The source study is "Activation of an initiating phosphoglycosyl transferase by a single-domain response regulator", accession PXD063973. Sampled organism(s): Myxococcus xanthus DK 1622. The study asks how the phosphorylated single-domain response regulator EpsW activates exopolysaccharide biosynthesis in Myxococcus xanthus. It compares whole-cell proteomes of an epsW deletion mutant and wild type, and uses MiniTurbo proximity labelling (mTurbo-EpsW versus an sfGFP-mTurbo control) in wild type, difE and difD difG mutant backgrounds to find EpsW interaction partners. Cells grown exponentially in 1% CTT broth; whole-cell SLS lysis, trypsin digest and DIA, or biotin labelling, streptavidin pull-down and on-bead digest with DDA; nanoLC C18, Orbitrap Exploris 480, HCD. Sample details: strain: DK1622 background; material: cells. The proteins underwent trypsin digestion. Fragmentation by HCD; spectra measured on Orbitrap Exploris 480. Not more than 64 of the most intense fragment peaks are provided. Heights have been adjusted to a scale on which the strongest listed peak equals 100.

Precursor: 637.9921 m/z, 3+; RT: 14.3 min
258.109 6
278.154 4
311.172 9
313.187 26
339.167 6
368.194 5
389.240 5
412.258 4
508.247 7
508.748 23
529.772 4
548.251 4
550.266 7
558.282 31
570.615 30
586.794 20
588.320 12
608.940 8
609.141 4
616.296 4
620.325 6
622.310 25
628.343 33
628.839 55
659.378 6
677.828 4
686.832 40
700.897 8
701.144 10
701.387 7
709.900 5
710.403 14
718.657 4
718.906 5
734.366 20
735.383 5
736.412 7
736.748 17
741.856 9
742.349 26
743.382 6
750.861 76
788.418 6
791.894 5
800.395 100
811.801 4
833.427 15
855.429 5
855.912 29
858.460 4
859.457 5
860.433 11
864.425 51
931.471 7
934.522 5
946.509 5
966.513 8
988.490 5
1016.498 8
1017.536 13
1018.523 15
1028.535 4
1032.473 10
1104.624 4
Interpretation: ALQVQEANQNLDQERR
Probability: 99%
Other possibilities: none
Modifications: none
Chemical formula: C77H130N28O29
Monoisotopic mass: 1910.9559 Da
Precursor mass error: -0.7 ppm
Explained intensity: 47%
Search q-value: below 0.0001
Protein match: histidine kinase (MXAN_3879, Q1D5L4)
Organism: Myxococcus xanthus
Observed mass: 1910.954 Da
Order not shown by the fragments: A1-L2, Q9-D12, Q13-R16
Fragment ions:
258.109 6 internal QE
278.154 4 ?
311.172 9 ?
313.187 26 b3+
339.167 6 ?
368.194 5 ?
389.240 5 ?
412.258 4 b4+
508.247 7 ?
508.748 23 ?
529.772 4 y8++
548.251 4 ?
550.266 7 ?
558.282 31 ?
570.615 30 ?
586.794 20 y9++
588.320 12 y4+
608.940 8 ?
609.141 4 ?
616.296 4 ?
620.325 6 ?
622.310 25 y10++
628.343 33 ?
628.839 55 ?
659.378 6 ?
677.828 4 y11-H2O++
686.832 40 y11++
700.897 8 ?
701.144 10 ?
701.387 7 ?
709.900 5 ?
710.403 14 ?
718.657 4 ?
718.906 5 ?
734.366 20 ?
735.383 5 ?
736.412 7 ?
736.748 17 ?
741.856 9 y12-H2O++
742.349 26 y12-NH3++
743.382 6 ?
750.861 76 y12++
788.418 6 ?
791.894 5 ?
800.395 100 y13++
811.801 4 ?
833.427 15 ?
855.429 5 ?
855.912 29 y14-NH3++
858.460 4 ?
859.457 5 ?
860.433 11 ?
864.425 51 y14++
931.471 7 ?
934.522 5 ?
946.509 5 ?
966.513 8 ?
988.490 5 ?
1016.498 8 ?
1017.536 13 ?
1018.523 15 ?
1028.535 4 ?
1032.473 10 ?
1104.624 4 ?